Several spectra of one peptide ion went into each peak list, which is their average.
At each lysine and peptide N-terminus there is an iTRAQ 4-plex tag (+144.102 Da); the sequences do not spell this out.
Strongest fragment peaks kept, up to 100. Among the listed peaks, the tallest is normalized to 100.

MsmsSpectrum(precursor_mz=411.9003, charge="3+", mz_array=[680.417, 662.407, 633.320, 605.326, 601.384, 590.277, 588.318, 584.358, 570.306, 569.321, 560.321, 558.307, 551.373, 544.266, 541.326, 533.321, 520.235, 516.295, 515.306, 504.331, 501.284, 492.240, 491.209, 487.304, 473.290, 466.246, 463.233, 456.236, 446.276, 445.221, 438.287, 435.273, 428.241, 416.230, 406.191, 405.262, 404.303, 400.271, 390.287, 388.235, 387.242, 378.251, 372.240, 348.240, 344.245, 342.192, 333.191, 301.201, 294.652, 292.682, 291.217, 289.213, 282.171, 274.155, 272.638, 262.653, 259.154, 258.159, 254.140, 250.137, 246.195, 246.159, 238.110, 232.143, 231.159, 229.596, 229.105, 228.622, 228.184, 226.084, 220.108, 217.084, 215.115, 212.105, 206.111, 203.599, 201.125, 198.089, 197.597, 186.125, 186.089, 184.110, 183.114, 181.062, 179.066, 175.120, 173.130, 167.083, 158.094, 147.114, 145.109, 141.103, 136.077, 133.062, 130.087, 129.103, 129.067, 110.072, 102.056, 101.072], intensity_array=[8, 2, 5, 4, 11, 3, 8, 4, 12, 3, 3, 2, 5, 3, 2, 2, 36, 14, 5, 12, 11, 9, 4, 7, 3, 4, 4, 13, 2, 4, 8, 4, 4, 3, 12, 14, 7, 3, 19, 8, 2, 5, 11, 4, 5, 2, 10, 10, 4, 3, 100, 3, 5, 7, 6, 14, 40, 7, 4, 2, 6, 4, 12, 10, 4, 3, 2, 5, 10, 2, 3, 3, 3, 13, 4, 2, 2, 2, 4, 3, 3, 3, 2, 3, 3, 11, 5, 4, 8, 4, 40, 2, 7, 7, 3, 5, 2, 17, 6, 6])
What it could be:
  NM[+15.9949]NLPNVK, confident, 99%
Modified residues: oxidation on M2
Formula: C47[13C]6H92N14[15N]2O15S
Monoisotopic mass: 1232.6791 Da
Matched intensity: 42%
Cleavages seen: 7 of 7
Order not fixed by the main ion series: none
Ions assigned: 291.217 (y1) | 390.287 (y2) | 504.331 (y3) | 601.384 (y4) | 259.154 (b1) | 406.191 (b2) | 520.235 (b3) | 633.320 (b4) | 487.304 (y3-NH3) | 584.358 (y4-NH3) | 292.682 (y4-NH3(2+)) | 342.192 (b2-CH4SO) | 456.236 (b3-CH4SO) | 569.321 (b4-CH4SO) | 231.159 (a1) | 492.240 (a3) | 605.326 (a4) | 145.109 (cleaved tag)

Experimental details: The sample originates from Plasmodium falciparum. Fragment ions were generated by HCD.